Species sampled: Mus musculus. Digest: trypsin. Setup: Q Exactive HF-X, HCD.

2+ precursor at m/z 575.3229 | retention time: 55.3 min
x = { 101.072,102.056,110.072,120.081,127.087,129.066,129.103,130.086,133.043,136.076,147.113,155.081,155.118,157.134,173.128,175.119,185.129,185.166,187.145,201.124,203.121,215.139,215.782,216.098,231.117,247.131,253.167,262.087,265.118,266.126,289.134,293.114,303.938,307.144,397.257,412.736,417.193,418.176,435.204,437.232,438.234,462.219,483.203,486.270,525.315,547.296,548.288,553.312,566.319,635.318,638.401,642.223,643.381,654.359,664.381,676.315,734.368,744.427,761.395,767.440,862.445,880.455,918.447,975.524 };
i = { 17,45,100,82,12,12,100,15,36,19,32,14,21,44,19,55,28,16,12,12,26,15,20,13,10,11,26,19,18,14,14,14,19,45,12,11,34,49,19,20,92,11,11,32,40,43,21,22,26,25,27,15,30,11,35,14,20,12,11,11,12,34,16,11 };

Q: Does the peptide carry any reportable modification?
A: No modifications to list.

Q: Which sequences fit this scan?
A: IRTDAGFTLR
How sure: 99%

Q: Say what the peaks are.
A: 120.08 = imm(F), 175.12 = y1, 253.17 = b2-NH3, 486.27 = b4, 566.32 = parent-H2O^2+, 664.38 = y6, 761.40 = b7, 862.45 = b8, 880.46 = y8, 975.52 = b9

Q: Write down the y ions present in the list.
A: y1, y6 and y8.

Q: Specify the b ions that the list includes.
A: b4, b7, b8 and b9.